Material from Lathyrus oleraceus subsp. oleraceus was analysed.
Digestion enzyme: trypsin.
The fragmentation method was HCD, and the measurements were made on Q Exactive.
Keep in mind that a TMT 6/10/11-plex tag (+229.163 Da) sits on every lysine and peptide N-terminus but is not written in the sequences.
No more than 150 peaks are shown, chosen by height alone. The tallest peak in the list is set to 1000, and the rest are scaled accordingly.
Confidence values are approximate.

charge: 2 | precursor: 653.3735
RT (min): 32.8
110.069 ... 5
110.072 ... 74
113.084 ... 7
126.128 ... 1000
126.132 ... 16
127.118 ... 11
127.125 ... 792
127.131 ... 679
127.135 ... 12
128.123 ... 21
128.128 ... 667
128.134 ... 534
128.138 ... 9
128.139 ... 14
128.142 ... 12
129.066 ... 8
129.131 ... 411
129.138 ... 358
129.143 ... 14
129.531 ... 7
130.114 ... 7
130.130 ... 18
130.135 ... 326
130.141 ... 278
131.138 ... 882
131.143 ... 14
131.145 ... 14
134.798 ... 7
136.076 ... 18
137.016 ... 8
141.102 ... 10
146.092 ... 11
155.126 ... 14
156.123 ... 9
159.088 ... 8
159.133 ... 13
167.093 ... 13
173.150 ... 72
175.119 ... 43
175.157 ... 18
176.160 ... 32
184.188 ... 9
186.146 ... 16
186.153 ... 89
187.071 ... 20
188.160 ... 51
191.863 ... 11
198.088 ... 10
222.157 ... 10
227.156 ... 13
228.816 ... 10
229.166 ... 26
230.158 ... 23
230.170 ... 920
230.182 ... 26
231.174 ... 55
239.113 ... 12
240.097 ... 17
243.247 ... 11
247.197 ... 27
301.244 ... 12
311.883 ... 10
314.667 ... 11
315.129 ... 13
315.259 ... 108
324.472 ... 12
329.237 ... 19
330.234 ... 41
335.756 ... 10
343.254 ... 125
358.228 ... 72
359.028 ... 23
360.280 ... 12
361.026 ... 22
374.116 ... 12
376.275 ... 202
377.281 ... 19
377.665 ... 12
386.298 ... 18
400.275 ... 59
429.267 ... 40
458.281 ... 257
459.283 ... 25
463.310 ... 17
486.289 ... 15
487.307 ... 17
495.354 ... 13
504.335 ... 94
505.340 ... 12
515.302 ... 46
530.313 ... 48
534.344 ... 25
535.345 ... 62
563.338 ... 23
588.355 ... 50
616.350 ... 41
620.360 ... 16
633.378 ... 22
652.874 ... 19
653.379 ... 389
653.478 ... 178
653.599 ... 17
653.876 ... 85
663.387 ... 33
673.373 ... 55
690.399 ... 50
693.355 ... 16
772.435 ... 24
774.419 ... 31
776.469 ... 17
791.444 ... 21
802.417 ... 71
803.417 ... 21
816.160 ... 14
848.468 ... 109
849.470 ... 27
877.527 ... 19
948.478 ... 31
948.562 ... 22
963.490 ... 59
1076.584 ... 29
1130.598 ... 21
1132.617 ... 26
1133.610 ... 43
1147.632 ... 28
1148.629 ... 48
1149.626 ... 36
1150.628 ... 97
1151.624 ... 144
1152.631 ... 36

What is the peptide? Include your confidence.
LDGTGEQK
Confidence: 99%

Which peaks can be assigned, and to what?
{"126.128": "reporter ion", "126.132": "reporter ion", "127.118": "reporter ion", "127.125": "reporter ion", "127.131": "reporter ion", "127.135": "reporter ion", "128.123": "reporter ion", "128.128": "reporter ion", "128.134": "reporter ion", "128.138": "reporter ion", "128.139": "reporter ion", "128.142": "reporter ion", "129.131": "reporter ion", "129.138": "reporter ion", "129.143": "reporter ion", "130.130": "reporter ion", "130.135": "reporter ion", "130.141": "reporter ion", "131.138": "reporter ion", "131.143": "reporter ion", "131.145": "reporter ion", "230.170": "intact tag", "231.174": "intact tag M+1", "315.129": "internal GEQ", "315.259": "a1", "343.254": "b1", "376.275": "y1", "377.281": "y1 M+1", "458.281": "b2", "459.283": "b2 M+1", "487.307": "a3", "504.335": "y2", "505.340": "y2 M+1", "515.302": "b3", "588.355": "a4", "616.350": "b4", "633.378": "y3", "653.379": "precursor++", "653.876": "precursor++ M+1", "673.373": "b5", "690.399": "y4", "774.419": "y5-NH3", "791.444": "y5", "802.417": "b6", "803.417": "b6 M+1", "848.468": "y6", "849.470": "y6 M+1", "963.490": "y7"}

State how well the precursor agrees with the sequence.
The theoretical m/z is 653.3744, which gives an error of -1.3 ppm.